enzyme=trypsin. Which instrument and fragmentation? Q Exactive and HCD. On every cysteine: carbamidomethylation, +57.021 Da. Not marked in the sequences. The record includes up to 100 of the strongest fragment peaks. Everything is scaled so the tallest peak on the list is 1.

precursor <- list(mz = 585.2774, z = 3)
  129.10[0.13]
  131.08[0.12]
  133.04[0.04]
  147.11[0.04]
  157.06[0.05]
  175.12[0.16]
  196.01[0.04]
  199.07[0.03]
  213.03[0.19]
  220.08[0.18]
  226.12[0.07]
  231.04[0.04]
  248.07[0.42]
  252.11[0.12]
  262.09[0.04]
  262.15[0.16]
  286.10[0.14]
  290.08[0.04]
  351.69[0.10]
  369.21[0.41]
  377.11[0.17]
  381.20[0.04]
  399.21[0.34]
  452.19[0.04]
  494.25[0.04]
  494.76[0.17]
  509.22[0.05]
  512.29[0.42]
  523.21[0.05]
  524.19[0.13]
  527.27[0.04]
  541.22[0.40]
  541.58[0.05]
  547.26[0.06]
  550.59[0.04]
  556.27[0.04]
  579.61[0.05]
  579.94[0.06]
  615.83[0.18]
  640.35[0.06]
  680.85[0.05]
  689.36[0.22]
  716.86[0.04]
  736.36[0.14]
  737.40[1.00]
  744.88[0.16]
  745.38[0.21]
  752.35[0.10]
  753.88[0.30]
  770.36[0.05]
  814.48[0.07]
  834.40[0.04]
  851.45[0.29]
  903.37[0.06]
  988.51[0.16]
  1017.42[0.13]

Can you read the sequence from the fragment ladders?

Given a precursor m/z of 585.2774 and a charge of 3+, the neutral mass equals 1752.810 Da.

y ladder, read from the C-terminal end, beginning with water plus a proton (19.018):
y1 175.12: +156.10 = R
y2 262.15: +87.03 = S
y3 399.21: +137.06 = H
y4 512.29: +113.08 = L/I
y5 640.35: +128.06 = Q
y6 737.40: +97.05 = P
y7 851.45: +114.05 = N
y8 988.51: +137.06 = H
How far from the last y ion to MH+? 765.31 = a gap, left open

The b series goes from the N-terminus, and its starting value is a proton (1.007):
b2 248.07: +247.06 = possibly C(+57.02) + S (order not shown)
b3 377.11: +129.04 = E
b? 1017.42: +640.31 = a gap, left open

Given the precursor mass, the b ion at 377.11 and the y ion at 988.51 break bonds that are 389.20 apart: a gap, left open

Result: <247.06>E<389.20>HNPQLHSR, incomplete where a mass is shown. Mass does not tell L from I, so L stands for either.

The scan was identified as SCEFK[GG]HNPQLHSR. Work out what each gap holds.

- SC[Carbamidomethyl]: calculated 247.063, observed 247.06
- FK[GG]: calculated 389.206, observed 389.20
Whole peptide: calculated 1752.811 Da, measured 1752.810.

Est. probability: 0.99
Assigned peaks: 133.04 -> immonium C(cam), 175.12 -> y1, 220.08 -> a2, 226.12 -> int PQ, 248.07 -> b2, 252.11 -> int HN, 262.09 -> int CE-CO, 262.15 -> y2, 290.08 -> int CE, 369.21 -> y6++, 377.11 -> b3, 381.20 -> y3-H2O, 399.21 -> y3, 452.19 -> b6++, 494.25 -> int K[GG]HN, 494.76 -> y8++, 509.22 -> b7++, 512.29 -> y4, 556.27 -> y12+++, 579.61 -> prec-NH3+++, 579.94 -> prec-NH3+++ iso1, 615.83 -> y9++, 640.35 -> y5, 680.85 -> y10-NH3++, 689.36 -> y10++, 737.40 -> y6, 744.88 -> y11-H2O++, 745.38 -> y11-H2O++ iso1, 753.88 -> y11++, 851.45 -> y7, 988.51 -> y8, 1017.42 -> b7